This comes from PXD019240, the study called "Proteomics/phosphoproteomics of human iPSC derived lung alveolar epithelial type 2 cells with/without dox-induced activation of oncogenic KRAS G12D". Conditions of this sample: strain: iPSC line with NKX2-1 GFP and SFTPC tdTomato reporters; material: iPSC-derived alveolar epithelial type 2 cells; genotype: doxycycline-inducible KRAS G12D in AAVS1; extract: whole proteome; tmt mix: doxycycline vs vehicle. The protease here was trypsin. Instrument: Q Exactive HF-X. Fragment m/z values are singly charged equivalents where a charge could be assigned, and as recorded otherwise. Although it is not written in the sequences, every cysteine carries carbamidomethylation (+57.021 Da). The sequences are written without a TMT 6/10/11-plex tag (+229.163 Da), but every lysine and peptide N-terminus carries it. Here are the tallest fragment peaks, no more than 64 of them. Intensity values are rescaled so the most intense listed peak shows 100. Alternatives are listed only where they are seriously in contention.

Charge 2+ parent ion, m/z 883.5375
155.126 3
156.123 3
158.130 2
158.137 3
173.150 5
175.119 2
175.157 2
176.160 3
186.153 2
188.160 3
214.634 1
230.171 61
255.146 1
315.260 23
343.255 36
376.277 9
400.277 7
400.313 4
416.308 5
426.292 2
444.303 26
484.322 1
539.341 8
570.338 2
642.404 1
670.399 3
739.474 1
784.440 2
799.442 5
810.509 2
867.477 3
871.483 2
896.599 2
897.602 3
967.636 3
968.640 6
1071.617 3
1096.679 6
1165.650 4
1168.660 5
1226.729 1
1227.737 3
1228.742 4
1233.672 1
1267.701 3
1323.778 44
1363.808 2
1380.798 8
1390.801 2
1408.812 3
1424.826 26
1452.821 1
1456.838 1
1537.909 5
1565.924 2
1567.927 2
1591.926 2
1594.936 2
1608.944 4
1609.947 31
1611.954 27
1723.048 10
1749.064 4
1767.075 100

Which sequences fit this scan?
ITPEEAKYK
How sure: almost certain, 99%
Next best: none close

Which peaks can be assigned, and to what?
y1 at 376.277, y2 at 539.341, y3 at 896.599, y4 at 967.636, y4++ at 484.322, y5 at 1096.679, b1 at 343.255, b2 at 444.303, b4 at 670.399, b5 at 799.442, b7 at 1227.737, b8 at 1390.801, b2-H2O at 426.292, a1 at 315.260, a2 at 416.308, a4 at 642.404, internal PEEAK at 784.440, cleaved tag at 230.171, b7 M+1 at 1228.742